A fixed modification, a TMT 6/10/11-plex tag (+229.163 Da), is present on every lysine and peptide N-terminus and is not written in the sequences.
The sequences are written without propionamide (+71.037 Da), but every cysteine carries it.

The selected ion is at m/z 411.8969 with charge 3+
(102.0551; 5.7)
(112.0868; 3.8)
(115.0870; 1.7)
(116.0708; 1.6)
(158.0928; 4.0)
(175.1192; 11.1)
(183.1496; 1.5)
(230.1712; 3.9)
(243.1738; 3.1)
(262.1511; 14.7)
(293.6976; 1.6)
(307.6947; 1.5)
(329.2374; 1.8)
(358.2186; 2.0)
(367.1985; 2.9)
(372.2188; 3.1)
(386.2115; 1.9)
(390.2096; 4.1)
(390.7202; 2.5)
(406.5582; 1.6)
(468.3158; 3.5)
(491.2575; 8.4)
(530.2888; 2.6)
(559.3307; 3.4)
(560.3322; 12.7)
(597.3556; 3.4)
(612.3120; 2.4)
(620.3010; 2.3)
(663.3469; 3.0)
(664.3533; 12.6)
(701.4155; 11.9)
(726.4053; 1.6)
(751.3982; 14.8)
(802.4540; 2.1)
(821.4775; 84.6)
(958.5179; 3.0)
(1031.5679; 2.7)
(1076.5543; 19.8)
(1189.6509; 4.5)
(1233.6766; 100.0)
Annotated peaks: {"175.1192": "y(1) +R", "390.2096": "y(3) +NT", "491.2575": "y(4) +T", "620.3010": "y(5) +E", "329.2374": "b(1) +V", "243.1738": "b(2)^2 +R", "307.6947": "b(3)^2 +E", "372.2188": "b(4)^2 +E", "958.5179": "b(6) +TN", "530.2888": "b(7)^2 +T", "158.0928": "y(1)-NH3", "468.3158": "b(2)-NH3", "597.3556": "b(3)-NH3", "726.4053": "b(4)-NH3", "1233.6766": "parent", "102.0551": "Imm-E", "112.0868": "Imm-R-NH3", "230.1712": "intact tag"}
Leading candidate: VREETNTR
Match confidence: good, 90%
Runners-up: none found
PTMs: only the fixed ones | Monoisotopic mass: 1232.6676 Da | Precursor error: +1.0 ppm | Matched intensity: 45% | Protein match: Coiled-coil domain-containing protein 177 (Ccdc177, Q3UHB8) | Protein positions: 681-688 | Organism: Mus musculus | Residues whose order the peaks leave open: none

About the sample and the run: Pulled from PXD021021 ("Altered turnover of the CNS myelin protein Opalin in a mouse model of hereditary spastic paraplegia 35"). Biological source: Mus musculus. Experimental condition: material: brain myelin; mixed conditions: wild type and FA2H knockout at 6, 13 and 17 months. Proteolysis was carried out with trypsin. The spectra were recorded on LTQ Orbitrap Velos. Fragment m/z values are singly charged equivalents where a charge could be assigned, and as recorded otherwise.